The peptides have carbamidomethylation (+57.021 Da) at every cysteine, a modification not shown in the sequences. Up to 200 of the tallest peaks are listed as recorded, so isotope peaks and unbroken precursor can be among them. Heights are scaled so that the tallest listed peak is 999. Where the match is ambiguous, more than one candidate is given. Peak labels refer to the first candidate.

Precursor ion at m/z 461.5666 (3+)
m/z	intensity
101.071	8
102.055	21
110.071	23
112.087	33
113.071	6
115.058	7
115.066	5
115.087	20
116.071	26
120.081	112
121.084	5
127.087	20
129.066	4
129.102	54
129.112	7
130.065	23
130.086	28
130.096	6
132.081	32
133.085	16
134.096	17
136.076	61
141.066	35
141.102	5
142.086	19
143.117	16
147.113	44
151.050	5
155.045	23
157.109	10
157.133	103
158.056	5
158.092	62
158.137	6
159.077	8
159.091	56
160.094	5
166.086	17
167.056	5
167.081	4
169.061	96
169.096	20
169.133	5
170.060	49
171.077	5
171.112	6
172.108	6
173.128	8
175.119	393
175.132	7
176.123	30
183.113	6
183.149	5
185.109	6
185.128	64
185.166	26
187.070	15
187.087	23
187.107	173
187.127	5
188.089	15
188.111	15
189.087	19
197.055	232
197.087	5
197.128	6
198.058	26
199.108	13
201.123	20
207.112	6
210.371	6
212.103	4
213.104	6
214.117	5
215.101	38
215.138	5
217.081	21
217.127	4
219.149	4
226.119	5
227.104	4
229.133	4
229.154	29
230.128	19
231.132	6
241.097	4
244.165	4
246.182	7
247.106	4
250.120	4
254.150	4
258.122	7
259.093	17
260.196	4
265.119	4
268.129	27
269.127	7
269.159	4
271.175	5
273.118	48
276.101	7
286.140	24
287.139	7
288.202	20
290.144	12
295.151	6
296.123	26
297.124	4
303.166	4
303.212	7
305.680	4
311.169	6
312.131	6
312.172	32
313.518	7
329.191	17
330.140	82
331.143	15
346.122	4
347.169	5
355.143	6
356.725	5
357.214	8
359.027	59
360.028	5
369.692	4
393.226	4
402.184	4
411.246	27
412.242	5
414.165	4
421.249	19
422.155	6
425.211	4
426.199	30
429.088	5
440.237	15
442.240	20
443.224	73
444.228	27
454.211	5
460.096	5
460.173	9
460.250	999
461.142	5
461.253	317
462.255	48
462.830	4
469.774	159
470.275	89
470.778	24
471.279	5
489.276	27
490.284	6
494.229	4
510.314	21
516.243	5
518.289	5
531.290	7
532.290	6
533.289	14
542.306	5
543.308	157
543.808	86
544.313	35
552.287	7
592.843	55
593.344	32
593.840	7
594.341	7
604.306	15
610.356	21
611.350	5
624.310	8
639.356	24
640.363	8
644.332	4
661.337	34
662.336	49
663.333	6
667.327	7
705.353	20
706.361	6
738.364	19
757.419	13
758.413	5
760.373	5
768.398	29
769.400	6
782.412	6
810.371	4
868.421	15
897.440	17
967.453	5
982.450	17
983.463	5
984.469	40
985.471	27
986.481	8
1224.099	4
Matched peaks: 102.06 = immonium E; 110.07 = immonium H; 112.09 = immonium R-NH3; 129.11 = immonium R; 157.11 = y1-H2O; 158.09 = y1-NH3; 175.12 = y1; 176.12 = y1 M+1; 187.11 = a2; 188.11 = a2 M+1; 215.10 = b2; 268.13 = b3-H2O; 286.14 = b3; 295.15 = y2-NH3; 346.12 = int(SEE); 411.25 = y3; 510.31 = y4; 639.36 = y5; 640.36 = y5 M+1; 768.40 = y6; 769.40 = y6 M+1; 897.44 = y7; 967.45 = y8-NH3; 984.47 = y8; 985.47 = y8 M+1; 986.48 = y8 M+2
Candidate peptides:
#1 DVALSEEEVVHR 99%
Modifications: none
Elemental formula: C58H95N17O22
Calculated monoisotopic mass: 1381.6838 Da
Mass error: -4.2 ppm
Protein match: Small ribosomal subunit protein uS10 domain-containing protein (PHATRDRAFT_51291, B7GED8)
Protein positions: 10-21
Species: Phaeodactylum tricornutum

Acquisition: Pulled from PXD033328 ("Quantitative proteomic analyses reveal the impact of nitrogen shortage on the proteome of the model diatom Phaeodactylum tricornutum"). Sample origin: Phaeodactylum tricornutum. Experimental condition: strain: Pt1 CCMP2561; material: cells; time: 7 days. Proteins were subjected to digestion with trypsin. Acquired on Q Exactive HF with HCD.